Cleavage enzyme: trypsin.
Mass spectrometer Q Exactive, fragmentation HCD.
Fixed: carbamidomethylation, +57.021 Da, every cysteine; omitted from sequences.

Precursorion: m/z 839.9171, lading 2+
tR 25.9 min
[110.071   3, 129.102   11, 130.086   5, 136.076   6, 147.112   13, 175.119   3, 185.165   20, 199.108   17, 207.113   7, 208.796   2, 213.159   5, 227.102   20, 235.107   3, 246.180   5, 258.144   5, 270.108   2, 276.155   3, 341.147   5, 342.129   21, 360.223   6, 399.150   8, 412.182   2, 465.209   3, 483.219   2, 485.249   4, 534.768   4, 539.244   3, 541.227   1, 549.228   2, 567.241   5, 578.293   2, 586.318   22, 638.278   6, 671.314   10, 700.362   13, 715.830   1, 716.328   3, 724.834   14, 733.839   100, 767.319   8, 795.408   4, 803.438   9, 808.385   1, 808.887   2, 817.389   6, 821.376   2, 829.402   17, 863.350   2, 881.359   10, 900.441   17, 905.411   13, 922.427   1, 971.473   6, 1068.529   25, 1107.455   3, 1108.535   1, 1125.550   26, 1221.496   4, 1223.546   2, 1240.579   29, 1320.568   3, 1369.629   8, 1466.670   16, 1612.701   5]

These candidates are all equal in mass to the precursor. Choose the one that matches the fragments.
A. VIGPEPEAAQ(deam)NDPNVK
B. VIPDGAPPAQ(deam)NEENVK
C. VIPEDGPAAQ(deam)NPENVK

The peptide is VIPEDGPAAQ(deam)NPENVK (C). Matching the b and y ions to the spectrum gives 6 for A, 7 for B and 16 for C.

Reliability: probable, 95%
Identified fragments: 129.102 (y1-H2O) | 130.086 (y1-NH3) | 147.112 (y1) | 185.165 (a2) | 199.108 (internal PE-CO) | 213.159 (b2) | 227.102 (internal PE) | 246.180 (y2) | 270.108 (internal DGP) | 341.147 (internal Q(deam)NP) | 342.129 (internal PED) | 360.223 (y3) | 399.150 (internal PEDG) | 412.182 (internal AQ(deam)NP) | 483.219 (internal PAAQ(deam)N) | 534.768 (y10++) | 567.241 (internal PEDGPA) | 586.318 (y5) | 700.362 (y6) | 724.834 (y14-H2O++) | 733.839 (y14++) | 829.402 (y7) | 900.441 (y8) | 971.473 (y9) | 1068.529 (y10) | 1125.550 (y11) | 1223.546 (y12-NH3) | 1240.579 (y12) | 1369.629 (y13) | 1466.670 (y14)